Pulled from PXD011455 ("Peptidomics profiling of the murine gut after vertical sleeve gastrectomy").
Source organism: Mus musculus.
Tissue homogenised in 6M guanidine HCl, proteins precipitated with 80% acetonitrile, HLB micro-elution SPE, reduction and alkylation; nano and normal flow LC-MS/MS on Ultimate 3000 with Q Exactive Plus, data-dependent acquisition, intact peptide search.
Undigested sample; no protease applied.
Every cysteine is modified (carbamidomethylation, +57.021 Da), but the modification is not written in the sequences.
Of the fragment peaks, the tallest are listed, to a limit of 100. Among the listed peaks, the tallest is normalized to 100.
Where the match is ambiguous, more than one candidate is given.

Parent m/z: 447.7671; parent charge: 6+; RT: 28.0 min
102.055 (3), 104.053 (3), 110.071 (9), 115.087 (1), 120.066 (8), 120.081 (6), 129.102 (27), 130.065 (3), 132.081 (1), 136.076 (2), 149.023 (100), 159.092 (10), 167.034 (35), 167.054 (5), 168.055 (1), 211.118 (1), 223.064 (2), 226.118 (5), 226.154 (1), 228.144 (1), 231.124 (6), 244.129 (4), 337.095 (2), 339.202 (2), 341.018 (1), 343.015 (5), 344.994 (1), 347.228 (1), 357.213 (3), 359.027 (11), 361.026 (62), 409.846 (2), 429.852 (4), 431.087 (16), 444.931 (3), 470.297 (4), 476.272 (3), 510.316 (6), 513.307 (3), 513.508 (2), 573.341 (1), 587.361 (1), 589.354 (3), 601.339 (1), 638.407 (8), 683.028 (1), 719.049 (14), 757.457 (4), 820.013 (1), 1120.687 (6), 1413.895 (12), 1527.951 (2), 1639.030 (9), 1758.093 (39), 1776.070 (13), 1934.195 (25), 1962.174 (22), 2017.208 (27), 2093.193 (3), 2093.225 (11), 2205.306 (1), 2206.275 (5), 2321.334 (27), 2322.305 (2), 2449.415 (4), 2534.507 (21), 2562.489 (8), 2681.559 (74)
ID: ARGPKKHLKRVAAPKHWMLDKLT, confident
Mods: none
Calculated mass: 2680.5588 Da
Mass error: +0.1 ppm
Share of listed intensity explained: 44%
Species: Mus musculus
Observed mass: 2680.559 Da
Marked peaks:
m/z 2681.559: precursor
m/z 1758.093: b16-H2O
m/z 2321.334: b20
m/z 1962.174: b17
m/z 2534.507: a22
m/z 1776.070: b16
m/z 1413.895: b13
m/z 2093.225: b18
m/z 159.092: Imm-W
m/z 110.071: Imm-H
m/z 1639.030: b15
m/z 120.066: y1
m/z 2562.489: b22
m/z 638.407: b6
m/z 510.316: b5
m/z 2206.275: b19
m/z 757.457: b7-H2O
m/z 2449.415: b21
m/z 470.297: int LDKL
m/z 102.055: y1-H2O
m/z 444.931: precursor-NH3⁶⁺
m/z 357.213: int LDK
m/z 476.272: y4
m/z 589.354: y5
m/z 104.053: Imm-M
m/z 339.202: int VAAP
m/z 211.118: b2-NH3
m/z 820.013: b15²⁺
m/z 228.144: b2